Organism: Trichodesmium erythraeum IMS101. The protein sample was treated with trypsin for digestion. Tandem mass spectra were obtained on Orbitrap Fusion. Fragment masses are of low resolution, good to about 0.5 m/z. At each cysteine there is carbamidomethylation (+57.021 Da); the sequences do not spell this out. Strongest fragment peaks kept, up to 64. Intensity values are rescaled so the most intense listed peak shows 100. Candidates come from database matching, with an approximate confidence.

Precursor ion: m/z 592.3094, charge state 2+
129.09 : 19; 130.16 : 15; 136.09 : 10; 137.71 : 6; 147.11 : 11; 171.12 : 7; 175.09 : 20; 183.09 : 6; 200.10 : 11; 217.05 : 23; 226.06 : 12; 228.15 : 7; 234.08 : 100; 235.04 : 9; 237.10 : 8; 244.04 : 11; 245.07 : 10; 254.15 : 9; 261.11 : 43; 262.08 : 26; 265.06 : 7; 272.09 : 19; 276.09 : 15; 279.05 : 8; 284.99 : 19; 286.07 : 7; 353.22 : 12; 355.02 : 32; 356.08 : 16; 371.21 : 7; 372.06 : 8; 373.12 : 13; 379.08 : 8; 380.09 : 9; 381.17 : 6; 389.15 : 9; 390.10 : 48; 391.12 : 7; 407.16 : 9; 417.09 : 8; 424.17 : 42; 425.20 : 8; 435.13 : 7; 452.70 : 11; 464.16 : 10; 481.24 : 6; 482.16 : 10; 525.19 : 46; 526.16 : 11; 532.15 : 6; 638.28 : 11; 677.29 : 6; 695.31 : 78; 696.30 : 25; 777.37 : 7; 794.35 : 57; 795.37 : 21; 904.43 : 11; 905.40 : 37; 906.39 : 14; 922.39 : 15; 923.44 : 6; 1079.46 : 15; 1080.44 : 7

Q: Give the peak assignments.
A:
* 147.11 = y1 +K
* 261.11 = y2 +N
* 424.17 = y3 +Y
* 525.19 = y4 +T
* 638.28 = y5 +L
* 695.31 = y6 +G
* 794.35 = y7 +V
* 922.39 = y8 +Q
* 262.08 = b2 +NF
* 390.10 = b3 +Q
* 923.44 = b8
* 129.09 = y1-H2O
* 407.16 = y3-NH3
* 677.29 = y6-H2O
* 777.37 = y7-NH3
* 904.43 = y8-H2O
* 452.70 = y8-H2O 2+
* 372.06 = b3-H2O
* 373.12 = b3-NH3
* 234.08 = a2
* 244.04 = b2-H2O or y2-NH3
* 905.40 = b8-H2O or y8-NH3
* 136.09 = imm Y
* 391.12 = b3 isotope
* 425.20 = y3 isotope
* 526.16 = y4 isotope
* 696.30 = y6 isotope
* 795.37 = y7 isotope

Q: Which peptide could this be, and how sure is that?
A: NFQVGLTYNK
Confidence in the match: 0.99

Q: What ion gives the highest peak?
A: m/z 234.08 corresponds to a2, i.e. the first 2 residues (NF), charge 1+, minus CO.

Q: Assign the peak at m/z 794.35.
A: m/z 794.35 is identified as y7, representing the last 7 residues (VGLTYNK), charge 1+.